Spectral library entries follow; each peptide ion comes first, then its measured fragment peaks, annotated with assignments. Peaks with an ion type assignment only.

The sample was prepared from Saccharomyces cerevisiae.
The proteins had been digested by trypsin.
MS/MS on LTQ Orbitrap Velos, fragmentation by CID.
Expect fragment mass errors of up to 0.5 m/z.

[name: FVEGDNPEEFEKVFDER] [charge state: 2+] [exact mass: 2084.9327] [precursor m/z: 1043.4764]
Ion m/z  abundance  ion
304.25  73  y2
419.37  11  y3
566.32  41  y4
567.39  13  y4 M+1
662.51  9  b6
665.39  49  y5
666.51  21  y5 M+1
713.08  29  y11++
770.09  56  y12++
793.58  55  y6
794.56  26  y6 M+1
827.79  9  y13++
856.19  37  y14++
920.72  46  y15++
922.72  45  y7
923.69  12  y7 M+1
970.06  16  y16++
1069.68  56  y8
1070.73  46  y8 M+1
1164.66  10  b10
1180.70  10  y9-H2O
1198.68  56  y9
1199.71  28  y9 M+1
1293.74  19  b11
1294.72  11  b11 M+1
1327.71  20  y10
1328.77  9  y10 M+1
1424.72  98  y11
1425.75  100  y11 M+1
1520.63  30  b13
1538.81  35  y12
1539.80  17  y12 M+1
1782.93  59  b15
1783.91  69  b15 M+1
//
Certainty: firm